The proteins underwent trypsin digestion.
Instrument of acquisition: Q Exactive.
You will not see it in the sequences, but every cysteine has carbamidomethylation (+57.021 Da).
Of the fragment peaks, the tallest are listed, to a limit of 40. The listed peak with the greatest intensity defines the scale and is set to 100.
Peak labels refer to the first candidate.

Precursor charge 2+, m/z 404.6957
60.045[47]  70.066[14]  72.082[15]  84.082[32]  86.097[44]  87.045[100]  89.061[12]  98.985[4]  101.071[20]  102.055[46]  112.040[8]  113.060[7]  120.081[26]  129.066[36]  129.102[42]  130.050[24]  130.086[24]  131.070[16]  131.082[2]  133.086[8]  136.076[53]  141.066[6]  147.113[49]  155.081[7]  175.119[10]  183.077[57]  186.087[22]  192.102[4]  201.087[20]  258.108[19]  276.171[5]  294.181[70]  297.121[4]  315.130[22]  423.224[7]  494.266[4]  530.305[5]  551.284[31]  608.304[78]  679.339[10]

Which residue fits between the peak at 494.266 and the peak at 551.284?
Spacing 57.018 -> glycine (G), residue mass 57.021.

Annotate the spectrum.
  147.113 y1 +K
  294.181 y2 +F
  423.224 y3 +E
  494.266 y4 +A
  551.284 y5 +G
  608.304 y6 +G
  679.339 y7 +A
  130.050 b1 +(ac)-S
  201.087 b2 +A
  258.108 b3 +G
  315.130 b4 +G
  129.102 y1-H2O
  130.086 y1-NH3
  276.171 y2-H2O
  183.077 b2-H2O
  297.121 b4-H2O
  102.055 a1
  101.071 internal-AG-CO
  129.066 internal-AG
  186.087 internal-AGG
  60.045 imm. S
  84.082 imm. K-NH3
  120.081 imm. F

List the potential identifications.
(ac)-SAGGAEFK (prob. 0.99)

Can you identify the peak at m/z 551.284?
m/z 551.284 = y5; the last 5 residues (GAEFK), charge 1+.

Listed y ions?
y1, y2, y3, y4, y5, y6 and y7.